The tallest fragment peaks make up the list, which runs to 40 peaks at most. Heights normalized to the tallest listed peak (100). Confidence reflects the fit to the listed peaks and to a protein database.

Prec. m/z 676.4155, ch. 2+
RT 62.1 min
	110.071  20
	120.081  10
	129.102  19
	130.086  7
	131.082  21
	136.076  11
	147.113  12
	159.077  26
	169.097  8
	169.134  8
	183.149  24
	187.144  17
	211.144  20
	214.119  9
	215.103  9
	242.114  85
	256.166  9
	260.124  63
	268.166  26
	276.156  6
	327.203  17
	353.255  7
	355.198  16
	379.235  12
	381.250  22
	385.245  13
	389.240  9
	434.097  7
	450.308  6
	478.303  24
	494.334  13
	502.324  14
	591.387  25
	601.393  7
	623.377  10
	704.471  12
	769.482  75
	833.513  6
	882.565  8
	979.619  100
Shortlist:
  SATLPLPAVILEK 99%
Modifications: none | Chemical formula: C63H110N14O18 | Mass error: +3.1 ppm | Share of listed intensity explained: 82% | Neutral mass: 1350.816 Da
Assignments:
y9	979.619
b3-H2O	242.114
y7	769.482
b3	260.124
internal-PAV	268.166
b2	159.077
internal-PLPAVI	591.387
internal-LP-CO	183.149
internal-PLPAV	478.303
internal-LPAV	381.250
a2	131.082
internal-LP	211.144
y1-H2O	129.102
b4-H2O	355.198
y4	502.324
internal-PAVIL	494.334
y7^2	385.245
internal-PLPA	379.235
y1	147.113
internal-PAVILE	623.377
y3	389.240
y8	882.565
internal-PA	169.097
y1-NH3	130.086
y5	601.393
y2	276.156

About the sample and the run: Enzyme: trypsin. Fragmentation was done with HCD.